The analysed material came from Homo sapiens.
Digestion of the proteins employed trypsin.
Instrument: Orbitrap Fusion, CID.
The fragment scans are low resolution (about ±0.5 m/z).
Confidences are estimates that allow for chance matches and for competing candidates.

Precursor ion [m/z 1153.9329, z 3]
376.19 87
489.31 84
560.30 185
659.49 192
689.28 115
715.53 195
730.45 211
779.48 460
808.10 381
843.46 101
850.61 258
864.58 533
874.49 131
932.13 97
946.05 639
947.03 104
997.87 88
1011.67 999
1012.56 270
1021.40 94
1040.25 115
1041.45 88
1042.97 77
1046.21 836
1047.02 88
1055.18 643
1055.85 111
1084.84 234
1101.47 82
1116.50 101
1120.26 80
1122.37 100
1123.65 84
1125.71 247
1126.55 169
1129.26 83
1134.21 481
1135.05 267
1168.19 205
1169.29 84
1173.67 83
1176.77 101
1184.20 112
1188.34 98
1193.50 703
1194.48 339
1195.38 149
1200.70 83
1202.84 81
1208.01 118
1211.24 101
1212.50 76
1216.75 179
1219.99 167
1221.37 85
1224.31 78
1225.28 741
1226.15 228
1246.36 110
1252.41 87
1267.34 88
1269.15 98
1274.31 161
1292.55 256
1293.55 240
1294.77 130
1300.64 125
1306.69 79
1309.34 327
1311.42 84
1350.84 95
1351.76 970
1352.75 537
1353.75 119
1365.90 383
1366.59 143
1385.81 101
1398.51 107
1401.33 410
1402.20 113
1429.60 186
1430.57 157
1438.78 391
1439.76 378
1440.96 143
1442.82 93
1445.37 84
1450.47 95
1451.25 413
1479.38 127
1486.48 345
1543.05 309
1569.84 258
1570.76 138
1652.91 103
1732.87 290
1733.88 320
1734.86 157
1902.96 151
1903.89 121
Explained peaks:
376.19  y1
489.31  y2
560.30  b3 or y3
659.49  y4
689.28  b4
715.53  b11²⁺
730.45  y5
779.48  b12²⁺
808.10  b13²⁺
843.46  y6
864.58  b14²⁺
874.49  b6
946.05  b15²⁺
1011.67  y8
1012.56  y8 iso1
1021.40  b7
1055.18  b17²⁺
1084.84  y18²⁺
1125.71  y9
1126.55  y9 iso1
1134.21  y19²⁺
1168.19  b19²⁺
1193.50  b9
1194.48  b9 iso1
1211.24  y21-H2O²⁺
1219.99  y21²⁺
1225.28  b20²⁺
1292.55  b10
1309.34  b22²⁺
1351.76  y11
1352.75  y11 iso1
1365.90  b23²⁺
1401.33  b24²⁺
1429.60  b11
1430.57  b11 iso1
1438.78  y12
1439.76  y12 iso1
1479.38  y26²⁺
1486.48  b26²⁺
1543.05  b27²⁺
1569.84  y13
1570.76  y13 iso1
1732.87  y14
1733.88  y14 iso1
1902.96  y16
1903.89  y16 iso1
First choice: (+229.16)-C(+57.02)IGEGQFGDVHQGIYMSPENPALAVAIK(+229.16)
Probability: 99%
Close rivals: -
Monoisotopic mass: 3458.7732 Da
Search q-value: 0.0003
From protein: Focal adhesion kinase 1 (PTK2, Q05397)
Protein positions: 427-454